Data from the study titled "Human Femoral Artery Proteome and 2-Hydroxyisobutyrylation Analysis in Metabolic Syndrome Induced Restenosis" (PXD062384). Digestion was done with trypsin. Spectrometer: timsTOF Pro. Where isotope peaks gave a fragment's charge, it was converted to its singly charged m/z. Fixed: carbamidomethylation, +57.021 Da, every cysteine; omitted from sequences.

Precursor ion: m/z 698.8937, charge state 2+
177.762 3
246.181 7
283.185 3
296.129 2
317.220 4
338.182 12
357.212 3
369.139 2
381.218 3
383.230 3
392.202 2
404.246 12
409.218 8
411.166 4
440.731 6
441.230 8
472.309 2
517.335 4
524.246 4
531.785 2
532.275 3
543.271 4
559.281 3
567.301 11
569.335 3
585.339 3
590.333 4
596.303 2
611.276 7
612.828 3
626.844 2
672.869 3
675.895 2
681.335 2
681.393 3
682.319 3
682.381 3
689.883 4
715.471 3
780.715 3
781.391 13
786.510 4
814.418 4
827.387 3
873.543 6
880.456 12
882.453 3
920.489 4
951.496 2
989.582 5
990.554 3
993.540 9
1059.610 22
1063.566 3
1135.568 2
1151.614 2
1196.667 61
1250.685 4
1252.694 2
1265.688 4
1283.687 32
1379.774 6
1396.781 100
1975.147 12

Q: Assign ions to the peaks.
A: 246.18 (y2) | 317.22 (y3) | 404.25 (y4) | 517.34 (y5) | 715.47 (y7) | 786.51 (y8) | 873.54 (y9) | 1059.61 (y11) | 1196.67 (y12) | 1283.69 (y13) | 338.18 (b3) | 409.22 (b4) | 524.25 (b5) | 611.28 (b6) | 682.32 (b7) | 781.39 (b8) | 880.46 (b9) | 440.73 (b9^2) | 993.54 (b10) | 1151.61 (b12) | 1250.69 (b13) | 590.33 (y12-17^2) | 1265.69 (y13-18) | 531.79 (b11-18^2) | 532.28 (b11-17^2) | 567.30 (b12-18^2) | 689.88 (p-18^2) | 1396.78 (p) | 357.21 (int SAVV) | 411.17 (int SHAN[+0.9840])

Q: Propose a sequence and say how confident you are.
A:
  LSHAN[+0.9840]SAVVLSAVK - 0.99

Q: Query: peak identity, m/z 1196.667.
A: What appears at m/z 1196.667 is y12, namely the last 12 residues (HANSAVVLSAVK), charge 1+.

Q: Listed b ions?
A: b3, b4, b5, b6, b7, b8, b9, b10, b12 and b13.

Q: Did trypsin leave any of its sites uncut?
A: Missed cleavages: none.